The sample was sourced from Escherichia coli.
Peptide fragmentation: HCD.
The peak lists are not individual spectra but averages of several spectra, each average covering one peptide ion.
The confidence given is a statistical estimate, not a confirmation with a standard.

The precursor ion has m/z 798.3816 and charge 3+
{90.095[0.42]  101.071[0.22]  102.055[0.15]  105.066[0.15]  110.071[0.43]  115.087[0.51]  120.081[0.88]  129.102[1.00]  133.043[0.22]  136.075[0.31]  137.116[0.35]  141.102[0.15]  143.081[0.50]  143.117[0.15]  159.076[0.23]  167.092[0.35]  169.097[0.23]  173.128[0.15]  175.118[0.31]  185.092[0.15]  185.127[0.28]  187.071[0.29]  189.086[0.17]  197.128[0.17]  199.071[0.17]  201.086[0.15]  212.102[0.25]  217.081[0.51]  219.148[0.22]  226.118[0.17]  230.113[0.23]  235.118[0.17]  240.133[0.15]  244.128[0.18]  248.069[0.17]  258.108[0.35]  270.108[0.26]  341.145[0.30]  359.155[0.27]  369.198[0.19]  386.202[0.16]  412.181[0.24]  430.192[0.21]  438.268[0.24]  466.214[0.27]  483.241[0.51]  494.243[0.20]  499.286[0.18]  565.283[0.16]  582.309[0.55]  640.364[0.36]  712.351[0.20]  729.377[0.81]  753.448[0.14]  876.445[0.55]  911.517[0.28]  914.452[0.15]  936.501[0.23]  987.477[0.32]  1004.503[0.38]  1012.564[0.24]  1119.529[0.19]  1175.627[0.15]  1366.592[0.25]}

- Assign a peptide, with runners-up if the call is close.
  AASEAVKDAALSC[+57.0215]DQFFVNH[+57.0215]R
Conf.: 0.99

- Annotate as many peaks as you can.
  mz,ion
101.071,Q immonium
102.055,E immonium
110.071,H immonium
115.087,a2
120.081,F immonium
133.043,C(cam) immonium
143.081,b2
159.076,int. AS
175.118,y1
185.127,int. AL
187.071,int. DA
189.086,int. SE-28
199.071,int. SE-18
201.086,int. EA
212.102,b3-18
217.081,int. SE
230.113,b3
244.128,int. KD
248.069,int. SC[+57.0215]
258.108,int. DAA
341.145,b4-18
359.155,b4
369.198,y2
386.202,int. KDAA
412.181,b5-18
430.192,b5
466.214,y3-17
483.241,y3
494.243,y7-17^2
565.283,y4-17
582.309,y4
712.351,y5-17
729.377,y5
876.445,y6
914.452,b10
987.477,y7-17
1004.503,y7
1119.529,y8
1366.592,y10

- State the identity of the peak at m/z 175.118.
  Ion y1 is the peak at m/z 175.118: the last residue (R), charge 1+.

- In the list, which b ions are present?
  b2, b3, b4, b5 and b10.

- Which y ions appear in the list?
  y1, y2, y3, y4, y5, y6, y7, y8 and y10.